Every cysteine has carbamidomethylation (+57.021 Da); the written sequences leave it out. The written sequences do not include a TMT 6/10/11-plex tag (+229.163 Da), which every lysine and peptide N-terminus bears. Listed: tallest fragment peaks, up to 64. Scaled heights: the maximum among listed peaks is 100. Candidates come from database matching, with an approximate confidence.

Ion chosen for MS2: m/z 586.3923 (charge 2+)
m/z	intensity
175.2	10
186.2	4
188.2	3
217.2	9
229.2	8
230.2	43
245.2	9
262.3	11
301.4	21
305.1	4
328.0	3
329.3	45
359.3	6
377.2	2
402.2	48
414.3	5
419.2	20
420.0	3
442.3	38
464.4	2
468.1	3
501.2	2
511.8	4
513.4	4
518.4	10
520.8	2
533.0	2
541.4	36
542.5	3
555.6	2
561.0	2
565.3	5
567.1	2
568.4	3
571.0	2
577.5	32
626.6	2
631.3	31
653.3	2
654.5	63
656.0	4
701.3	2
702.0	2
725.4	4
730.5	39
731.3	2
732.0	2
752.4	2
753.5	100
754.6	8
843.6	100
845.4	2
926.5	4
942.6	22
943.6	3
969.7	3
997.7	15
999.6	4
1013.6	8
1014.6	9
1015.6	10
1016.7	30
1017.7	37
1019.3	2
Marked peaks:
mz,ion
175.2,y1
419.2,y3
518.4,y4
631.3,y5
730.5,y6
843.6,y7
329.3,b1
442.3,b2
541.4,b3
654.5,b4
753.5,b5
997.7,b7
305.1,y2-NH3
402.2,y3-NH3
501.2,y4-NH3
301.4,a1
414.3,a2
513.4,a3
626.6,a4
969.7,a7
577.5,precursor-H2O²⁺
542.5,b3 isotope
754.6,b5 isotope
Best match: VLVLVPFR (secure)
Modified residues: only the fixed ones; Elemental formula: C55[13C]4H99N12[15N]O11; Error: +0.8 ppm; Explained intensity: 70%; Backbone bonds with an ion: 6 of 7; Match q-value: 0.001; Neutral mass: 1170.770 Da; Peptide ends: one end was not made by the enzyme

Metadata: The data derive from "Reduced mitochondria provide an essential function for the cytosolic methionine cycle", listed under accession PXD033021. Sample from Paratrimastix pyriformis. Enzyme used for proteolysis: trypsin. Run on Orbitrap Fusion, fragmented with CID. Fragment m/z values are accurate only to about 0.5.